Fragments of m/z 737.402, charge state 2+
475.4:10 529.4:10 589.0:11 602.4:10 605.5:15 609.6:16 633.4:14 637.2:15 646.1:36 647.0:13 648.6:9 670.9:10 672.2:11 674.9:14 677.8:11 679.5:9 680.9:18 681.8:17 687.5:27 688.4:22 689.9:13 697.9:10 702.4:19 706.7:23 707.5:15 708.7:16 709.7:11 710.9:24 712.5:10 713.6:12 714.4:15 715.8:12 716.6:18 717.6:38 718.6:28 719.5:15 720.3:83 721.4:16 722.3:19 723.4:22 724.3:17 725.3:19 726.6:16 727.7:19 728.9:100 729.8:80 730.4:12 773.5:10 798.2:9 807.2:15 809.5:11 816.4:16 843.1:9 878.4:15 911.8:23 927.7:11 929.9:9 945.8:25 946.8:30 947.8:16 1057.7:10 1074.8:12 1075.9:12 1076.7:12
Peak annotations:
ion	m/z
y4	475.4
y6 +LE	717.6
y7 +V	816.4
ID: LANTEEVLEATKR
Match probability: 95%
Formula: C62H108N18O23; Bond coverage: 3 of 12; Source protein: Uncharacterized protein (SELMODRAFT_425597, D8STM0); Location: 840-852; Species: Selaginella moellendorffii

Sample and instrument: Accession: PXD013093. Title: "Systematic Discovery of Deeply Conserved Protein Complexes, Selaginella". Sample: Selaginella moellendorffii. Peptides were generated by digestion with trypsin. Source instrument: Orbitrap Fusion Lumos. Fragment tolerance: 0.5 m/z.